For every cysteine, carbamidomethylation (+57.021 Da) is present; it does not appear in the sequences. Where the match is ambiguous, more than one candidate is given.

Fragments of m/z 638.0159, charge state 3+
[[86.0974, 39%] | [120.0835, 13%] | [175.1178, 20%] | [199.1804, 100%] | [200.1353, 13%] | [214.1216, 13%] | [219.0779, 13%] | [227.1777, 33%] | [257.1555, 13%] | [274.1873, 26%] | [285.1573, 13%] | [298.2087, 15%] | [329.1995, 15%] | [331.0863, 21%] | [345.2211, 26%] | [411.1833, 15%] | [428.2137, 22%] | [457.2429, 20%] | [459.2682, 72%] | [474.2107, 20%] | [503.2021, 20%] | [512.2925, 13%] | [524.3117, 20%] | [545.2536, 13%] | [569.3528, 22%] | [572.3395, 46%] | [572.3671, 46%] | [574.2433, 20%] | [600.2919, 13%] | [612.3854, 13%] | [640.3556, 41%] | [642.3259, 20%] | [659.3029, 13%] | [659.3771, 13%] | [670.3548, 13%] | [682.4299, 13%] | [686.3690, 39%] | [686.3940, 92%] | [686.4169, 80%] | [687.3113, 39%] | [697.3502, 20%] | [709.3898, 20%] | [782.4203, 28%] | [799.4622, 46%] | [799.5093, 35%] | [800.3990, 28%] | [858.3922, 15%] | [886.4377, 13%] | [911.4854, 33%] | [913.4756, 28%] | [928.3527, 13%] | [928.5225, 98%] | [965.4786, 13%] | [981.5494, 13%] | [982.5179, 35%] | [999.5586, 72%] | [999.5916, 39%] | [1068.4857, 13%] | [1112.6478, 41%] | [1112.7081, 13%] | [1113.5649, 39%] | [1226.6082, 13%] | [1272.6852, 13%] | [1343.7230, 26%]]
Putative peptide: LIAAAEACIAELNLNAVR
Confidence: 99%
Molecular formula: C82H142N24O26S
Calculated monoisotopic mass: 1911.0248 Da
Precursor error: +0.6 ppm
Intensity explained: 51%
Bonds covered: 13 of 17
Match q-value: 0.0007
From protein: 5'-methylthioadenosine/S-adenosylhomocysteine nucleosidase (mtnN, P0AF14)
Location: 125-142
Observed mass: 1911.026 Da
Identified fragments: y1 = 175.12; y2 = 274.19; y3 = 345.22; y4 = 459.27; y6 = 686.39; y8 = 928.52; y9 = 999.56; y10 = 1112.65; y11 = 1272.69; y12 = 1343.72; b2 = 227.18; b3 = 298.21; b7 = 640.36; b8 = 800.40; b9 = 913.48; b11 = 1113.56; y8-NH3 = 911.49; y9-H2O = 981.55; y9-NH3 = 982.52; a2 = 199.18; NAV internal = 285.16; AELN internal = 428.21; Imm-L/I = 86.10

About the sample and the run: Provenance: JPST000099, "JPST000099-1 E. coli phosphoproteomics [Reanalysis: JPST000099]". This sample is of Escherichia coli origin. Recorded for this sample: extract: phosphopeptide enrichment. The digestion used trypsin. What were the spectra measured on? TripleTOF 5600.